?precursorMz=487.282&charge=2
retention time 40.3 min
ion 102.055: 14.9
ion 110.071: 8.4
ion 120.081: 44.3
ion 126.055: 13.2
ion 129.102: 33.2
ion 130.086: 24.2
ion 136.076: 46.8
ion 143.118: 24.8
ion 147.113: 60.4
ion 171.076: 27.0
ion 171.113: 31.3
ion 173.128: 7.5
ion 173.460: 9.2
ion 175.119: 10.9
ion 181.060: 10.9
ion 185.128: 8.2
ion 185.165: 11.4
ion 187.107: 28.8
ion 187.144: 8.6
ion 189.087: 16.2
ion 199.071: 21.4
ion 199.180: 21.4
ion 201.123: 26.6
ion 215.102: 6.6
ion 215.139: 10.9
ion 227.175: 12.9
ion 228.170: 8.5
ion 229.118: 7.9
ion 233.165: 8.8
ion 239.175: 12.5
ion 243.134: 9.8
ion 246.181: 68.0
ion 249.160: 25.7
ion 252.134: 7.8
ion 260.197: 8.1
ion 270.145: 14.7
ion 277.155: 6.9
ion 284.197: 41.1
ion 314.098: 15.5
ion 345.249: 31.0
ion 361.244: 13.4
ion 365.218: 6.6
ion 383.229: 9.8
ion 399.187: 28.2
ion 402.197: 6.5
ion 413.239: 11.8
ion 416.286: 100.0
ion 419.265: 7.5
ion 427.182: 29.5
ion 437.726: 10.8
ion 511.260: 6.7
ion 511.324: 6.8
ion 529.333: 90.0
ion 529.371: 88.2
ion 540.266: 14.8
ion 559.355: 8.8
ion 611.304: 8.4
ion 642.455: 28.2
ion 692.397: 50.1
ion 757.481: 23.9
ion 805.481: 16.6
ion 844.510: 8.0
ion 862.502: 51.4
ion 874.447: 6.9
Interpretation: ESDLLAVVK 99%
Modifications: none
Calculated mass: 972.5492 Da
Intensity explained: 45%
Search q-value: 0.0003
Measured neutral mass: 972.549 Da
Stretches of unproven order: none
What each peak is: a1 (102.055); y1-H2O (129.102); y1-NH3 (130.086); y1 (147.113); a2 (189.087); b2-H2O (199.071); y2-H2O (228.170); y2 (246.181); int. LAV (284.197); b3-H2O (314.098); y3 (345.249); int. DLLA (413.239); y4 (416.286); b4-H2O (427.182); y5 (529.371); b5-H2O (540.266); b6-H2O (611.304); y6 (642.455); y7 (757.481); y8 (844.510)

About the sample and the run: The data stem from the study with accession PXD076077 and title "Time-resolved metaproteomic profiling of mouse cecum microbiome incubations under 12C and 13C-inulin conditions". Protease: trypsin. Spectra from Orbitrap Fusion, fragmentation method HCD.